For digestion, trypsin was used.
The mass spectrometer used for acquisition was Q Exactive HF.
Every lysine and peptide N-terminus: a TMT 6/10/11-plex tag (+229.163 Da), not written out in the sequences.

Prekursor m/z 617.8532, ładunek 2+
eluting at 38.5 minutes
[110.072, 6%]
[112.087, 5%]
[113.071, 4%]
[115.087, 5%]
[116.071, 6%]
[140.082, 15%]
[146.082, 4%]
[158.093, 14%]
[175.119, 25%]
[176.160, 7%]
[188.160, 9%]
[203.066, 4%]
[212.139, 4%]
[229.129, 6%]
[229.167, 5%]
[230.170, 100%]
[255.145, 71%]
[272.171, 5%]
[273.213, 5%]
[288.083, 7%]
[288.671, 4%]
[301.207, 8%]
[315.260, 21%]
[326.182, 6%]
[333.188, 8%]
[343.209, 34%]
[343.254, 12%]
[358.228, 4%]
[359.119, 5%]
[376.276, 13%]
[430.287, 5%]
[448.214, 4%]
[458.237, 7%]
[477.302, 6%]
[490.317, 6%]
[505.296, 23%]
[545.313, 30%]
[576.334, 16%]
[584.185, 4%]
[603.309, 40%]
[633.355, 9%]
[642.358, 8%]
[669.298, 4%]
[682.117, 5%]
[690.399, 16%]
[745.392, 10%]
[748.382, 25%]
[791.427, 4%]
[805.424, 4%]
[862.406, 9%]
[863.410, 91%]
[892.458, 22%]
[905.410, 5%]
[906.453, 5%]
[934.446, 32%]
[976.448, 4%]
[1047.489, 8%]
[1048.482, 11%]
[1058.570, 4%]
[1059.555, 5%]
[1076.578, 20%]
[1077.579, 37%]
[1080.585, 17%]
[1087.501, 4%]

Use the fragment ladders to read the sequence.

The precursor m/z of 617.8532 at charge 2+ translates to a neutral mass of 1233.692 Da.

y series read C-terminus first; origin at water plus a proton (19.018):
y1 376.276: +357.258 = K(+229.16)
y2 490.317: +114.041 = N
y4 690.399: +200.082 = possibly A + E
y5 805.424: +115.025 = D
y6 892.458: +87.034 = S
Beyond the last y ion, up to the whole peptide (MH+): 342.24 = L/I with the terminal +229.16

b series | from N-terminus | start H+ (1.007):
b1 343.254: +342.247 = L/I with the terminal +229.16
b2 430.287: +87.033 = S
b3 545.313: +115.026 = D
b5 745.392: +200.079 = possibly A + E, or C + P
Between the last b ion and the whole peptide (MH+ - H2O): 471.30 = possibly K(+229.16) + N

That gives LSD(200.079 Da)NK; these steps do not settle the rest. Any L could be I.

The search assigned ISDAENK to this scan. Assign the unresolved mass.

AE accounts for the 200.079 gap (calc. 200.080).
Peptide mass: 1233.697 Da (calculated).

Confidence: confident
Ions assigned: tag ion 230.170; b3+ 545.313; y6+ 892.458; a1+ 315.260; y4+ 690.399; y1+ 376.276; b1+ 343.254; b5+ 745.392; y2+ 490.317; b2+ 430.287; y5+ 805.424